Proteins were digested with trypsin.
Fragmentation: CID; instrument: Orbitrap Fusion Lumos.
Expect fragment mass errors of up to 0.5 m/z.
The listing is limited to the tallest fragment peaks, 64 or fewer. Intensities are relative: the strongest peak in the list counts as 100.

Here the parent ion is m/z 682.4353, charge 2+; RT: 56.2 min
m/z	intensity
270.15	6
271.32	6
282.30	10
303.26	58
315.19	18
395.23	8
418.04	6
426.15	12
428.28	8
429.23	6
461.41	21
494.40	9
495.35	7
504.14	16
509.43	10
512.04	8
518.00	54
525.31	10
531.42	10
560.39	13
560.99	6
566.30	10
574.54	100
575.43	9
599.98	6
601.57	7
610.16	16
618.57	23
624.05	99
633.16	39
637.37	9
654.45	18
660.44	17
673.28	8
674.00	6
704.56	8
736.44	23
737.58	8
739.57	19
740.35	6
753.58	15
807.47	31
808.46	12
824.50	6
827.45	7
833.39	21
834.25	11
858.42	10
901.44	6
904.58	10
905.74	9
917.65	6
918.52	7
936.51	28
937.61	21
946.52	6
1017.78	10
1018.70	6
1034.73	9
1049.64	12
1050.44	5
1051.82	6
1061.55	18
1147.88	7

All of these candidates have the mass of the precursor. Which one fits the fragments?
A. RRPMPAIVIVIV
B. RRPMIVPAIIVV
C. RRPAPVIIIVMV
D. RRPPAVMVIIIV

B, sequence RRPMIVPAIIVV.

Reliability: very high, 99%
Peak labels: 1051.82 is y10, 654.45 is b5, 753.58 is b6, 461.41 is b8++, 1034.73 is b9, 518.00 is b9++, 1147.88 is b10, 574.54 is b10++, 624.05 is b11++, 637.37 is b5-NH3, 736.44 is b6-NH3, 833.39 is b7-NH3, 904.58 is b8-NH3, 673.28 is p-H2O++, 737.58 is b6-NH3 isotope, 834.25 is b7-NH3 isotope